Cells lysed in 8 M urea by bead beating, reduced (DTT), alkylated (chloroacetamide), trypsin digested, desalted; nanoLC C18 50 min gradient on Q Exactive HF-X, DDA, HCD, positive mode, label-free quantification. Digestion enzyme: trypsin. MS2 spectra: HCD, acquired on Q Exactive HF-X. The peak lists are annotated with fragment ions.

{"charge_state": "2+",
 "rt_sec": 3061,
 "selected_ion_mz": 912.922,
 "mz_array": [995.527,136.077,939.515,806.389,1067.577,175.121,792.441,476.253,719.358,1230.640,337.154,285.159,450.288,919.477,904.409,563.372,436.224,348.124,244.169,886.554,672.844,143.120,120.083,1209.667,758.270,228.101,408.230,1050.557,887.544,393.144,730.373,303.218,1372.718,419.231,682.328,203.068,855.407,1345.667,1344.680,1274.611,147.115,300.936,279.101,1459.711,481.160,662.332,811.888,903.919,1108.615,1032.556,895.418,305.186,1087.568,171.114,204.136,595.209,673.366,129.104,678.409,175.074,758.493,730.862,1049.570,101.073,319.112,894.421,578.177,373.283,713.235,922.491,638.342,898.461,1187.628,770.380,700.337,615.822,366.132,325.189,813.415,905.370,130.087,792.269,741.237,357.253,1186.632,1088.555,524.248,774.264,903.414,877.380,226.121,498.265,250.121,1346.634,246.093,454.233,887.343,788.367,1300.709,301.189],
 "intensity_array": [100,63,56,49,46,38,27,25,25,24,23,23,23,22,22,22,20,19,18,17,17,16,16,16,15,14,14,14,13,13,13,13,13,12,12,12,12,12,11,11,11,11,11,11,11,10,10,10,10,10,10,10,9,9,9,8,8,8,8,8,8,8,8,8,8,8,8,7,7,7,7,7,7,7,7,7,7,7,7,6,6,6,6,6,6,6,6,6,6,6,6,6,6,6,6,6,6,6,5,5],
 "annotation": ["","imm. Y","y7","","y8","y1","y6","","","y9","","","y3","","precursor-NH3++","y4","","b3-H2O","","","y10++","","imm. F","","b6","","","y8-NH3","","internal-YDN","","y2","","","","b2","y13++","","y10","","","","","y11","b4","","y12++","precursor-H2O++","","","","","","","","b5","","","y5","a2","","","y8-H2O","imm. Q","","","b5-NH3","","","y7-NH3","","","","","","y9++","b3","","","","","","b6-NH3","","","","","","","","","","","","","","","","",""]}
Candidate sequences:
1) DSYDNYQFNDIFKR [99%]
Modifications: none | Calculated monoisotopic mass: 1823.8115 Da | Backbone bonds with an ion: 13 of 13